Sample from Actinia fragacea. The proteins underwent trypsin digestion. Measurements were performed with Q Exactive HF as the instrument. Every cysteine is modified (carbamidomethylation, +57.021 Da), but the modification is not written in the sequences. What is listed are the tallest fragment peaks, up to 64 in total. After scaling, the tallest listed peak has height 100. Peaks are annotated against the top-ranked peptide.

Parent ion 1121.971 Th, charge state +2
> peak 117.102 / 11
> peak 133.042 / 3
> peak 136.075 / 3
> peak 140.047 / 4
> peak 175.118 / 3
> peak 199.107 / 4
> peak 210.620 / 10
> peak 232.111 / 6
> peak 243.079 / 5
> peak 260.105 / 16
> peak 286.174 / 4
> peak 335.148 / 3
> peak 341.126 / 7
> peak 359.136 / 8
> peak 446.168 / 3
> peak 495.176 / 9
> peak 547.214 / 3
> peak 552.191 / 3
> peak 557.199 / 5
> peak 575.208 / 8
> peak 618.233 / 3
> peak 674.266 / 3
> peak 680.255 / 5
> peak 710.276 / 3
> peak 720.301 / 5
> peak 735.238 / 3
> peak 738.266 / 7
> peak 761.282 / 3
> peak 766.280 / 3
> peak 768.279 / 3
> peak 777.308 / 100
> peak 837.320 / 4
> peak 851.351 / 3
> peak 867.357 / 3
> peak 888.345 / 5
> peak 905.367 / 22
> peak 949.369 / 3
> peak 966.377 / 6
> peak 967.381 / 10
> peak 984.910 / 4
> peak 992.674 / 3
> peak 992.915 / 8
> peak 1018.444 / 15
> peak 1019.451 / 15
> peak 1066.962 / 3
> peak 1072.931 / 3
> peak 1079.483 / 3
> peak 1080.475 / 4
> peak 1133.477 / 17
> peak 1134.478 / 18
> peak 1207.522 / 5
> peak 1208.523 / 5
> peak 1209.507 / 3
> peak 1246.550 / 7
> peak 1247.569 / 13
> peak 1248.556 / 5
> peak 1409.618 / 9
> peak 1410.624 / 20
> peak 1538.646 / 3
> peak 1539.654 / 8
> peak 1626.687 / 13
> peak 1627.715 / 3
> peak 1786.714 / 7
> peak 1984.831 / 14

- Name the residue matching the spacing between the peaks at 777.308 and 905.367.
  Peak-to-peak difference 128.059; matches glutamine (Q), residue mass 128.059.

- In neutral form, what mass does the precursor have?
  Mass (neutral) 2241.927 Da, computed as (m/z − 1.00728) × 2.

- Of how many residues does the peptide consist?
  18 residues long.

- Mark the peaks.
  175.118 y1, 335.148 y2, 495.176 y3, 680.255 y5, 777.308 y6, 905.367 y7, 1018.444 y8, 1133.477 y9, 1246.550 y10, 1409.618 y11, 1538.646 y12, 260.105 b2, 618.233 b5, 888.345 y7-NH3, 232.111 a2, 199.107 int(PT), 341.126 int(CPT-H2O), 359.136 int(CPT), 446.168 int(PTCS), 575.208 int(PTCSE), 133.042 immonium C(cam), 136.075 immonium Y, 1019.451 y8 M+1, 1134.478 y9 M+1

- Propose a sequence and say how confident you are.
  1. VCPTCSEYLDLQPGQCCR | very strong

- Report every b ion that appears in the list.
  b2 and b5.

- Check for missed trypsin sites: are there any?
  Zero.

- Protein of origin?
  Uncharacterized protein LOC116296511 (LOC116296511, A0A6P8HYL2, Actinia tenebrosa), residues 238 to 255.

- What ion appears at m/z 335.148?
  The m/z 335.148 peak is y2, meaning the last 2 residues (CR), charge 1+.